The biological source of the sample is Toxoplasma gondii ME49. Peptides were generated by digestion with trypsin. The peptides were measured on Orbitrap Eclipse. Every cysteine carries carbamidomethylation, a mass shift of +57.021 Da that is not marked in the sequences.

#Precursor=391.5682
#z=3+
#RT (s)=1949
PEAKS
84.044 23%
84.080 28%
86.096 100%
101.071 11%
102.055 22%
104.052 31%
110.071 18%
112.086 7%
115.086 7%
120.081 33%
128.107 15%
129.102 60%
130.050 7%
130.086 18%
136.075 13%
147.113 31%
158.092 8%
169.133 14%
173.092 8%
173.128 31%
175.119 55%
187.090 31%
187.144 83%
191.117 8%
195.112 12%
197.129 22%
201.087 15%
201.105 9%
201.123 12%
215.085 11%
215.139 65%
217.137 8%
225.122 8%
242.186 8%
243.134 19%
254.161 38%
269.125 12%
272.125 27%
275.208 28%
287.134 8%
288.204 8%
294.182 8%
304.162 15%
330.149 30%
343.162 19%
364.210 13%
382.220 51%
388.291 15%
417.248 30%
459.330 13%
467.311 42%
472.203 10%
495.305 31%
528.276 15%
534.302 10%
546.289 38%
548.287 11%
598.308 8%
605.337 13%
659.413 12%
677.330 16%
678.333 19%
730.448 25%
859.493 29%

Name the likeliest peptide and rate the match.
VTLEAAEAIKK, 99%

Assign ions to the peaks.
  147.11 y1
  275.21 y2
  388.29 y3
  459.33 y4
  659.41 y6
  730.45 y7
  859.49 y8
  201.12 b2
  129.10 y1-H2O
  130.09 y1-NH3
  173.13 a2
  272.13 int EAA
  343.16 int AAEA
  84.04 immonium E-H2O
  84.08 immonium K-NH3
  86.10 immonium L/I
  102.06 immonium E
Probable co-eluting peptide: RPQIMELER [z=3] - y1 175.12, b2 254.16, y2 304.16, b3 382.22, y3 417.25, b4 495.31, y4 546.29, y5 677.33